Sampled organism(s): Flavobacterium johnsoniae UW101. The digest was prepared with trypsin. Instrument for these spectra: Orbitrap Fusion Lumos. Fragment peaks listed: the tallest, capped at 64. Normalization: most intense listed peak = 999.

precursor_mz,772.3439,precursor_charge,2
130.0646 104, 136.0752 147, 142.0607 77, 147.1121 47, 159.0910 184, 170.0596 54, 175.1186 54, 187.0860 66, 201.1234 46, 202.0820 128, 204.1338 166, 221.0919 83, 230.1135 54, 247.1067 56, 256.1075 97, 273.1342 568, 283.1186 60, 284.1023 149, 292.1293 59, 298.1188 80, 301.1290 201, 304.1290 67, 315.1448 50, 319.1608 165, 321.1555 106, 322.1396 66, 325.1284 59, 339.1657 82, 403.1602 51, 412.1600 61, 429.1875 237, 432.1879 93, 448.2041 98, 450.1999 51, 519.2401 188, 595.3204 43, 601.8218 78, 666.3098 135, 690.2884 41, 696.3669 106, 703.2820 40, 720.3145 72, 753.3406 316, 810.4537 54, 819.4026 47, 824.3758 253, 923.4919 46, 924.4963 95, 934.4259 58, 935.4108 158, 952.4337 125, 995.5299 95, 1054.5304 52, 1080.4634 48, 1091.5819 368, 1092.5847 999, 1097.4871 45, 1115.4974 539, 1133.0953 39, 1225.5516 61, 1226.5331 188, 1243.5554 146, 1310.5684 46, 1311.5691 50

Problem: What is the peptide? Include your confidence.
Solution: NWQYQASFAEDGK [99%]

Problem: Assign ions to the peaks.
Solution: a2 = 273.1342, y10 = 1115.4974, y7 = 753.3406, y8 = 824.3758, b3 = 429.1875, b2 = 301.1290, y5 = 519.2401, y11-NH3 = 1226.5331, Imm-W = 159.0910, y2 = 204.1338, y3 = 319.1608, y9-NH3 = 935.4108, b2-NH3 = 284.1023, Imm-Y = 136.0752, y11 = 1243.5554, y6 = 666.3098, y9 = 952.4337, y4 = 448.2041, b5 = 720.3145, b3-NH3 = 412.1600, b2-H2O = 283.1186, int(QY) = 292.1293, y9-H2O = 934.4259, int(YQAS) = 450.1999, int(WQ) = 315.1448, y1 = 147.1121, y10-H2O = 1097.4871, b5-NH3 = 703.2820

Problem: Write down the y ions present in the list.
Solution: y1, y2, y3, y4, y5, y6, y7, y8, y9, y10 and y11.

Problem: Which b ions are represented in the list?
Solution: b2, b3 and b5.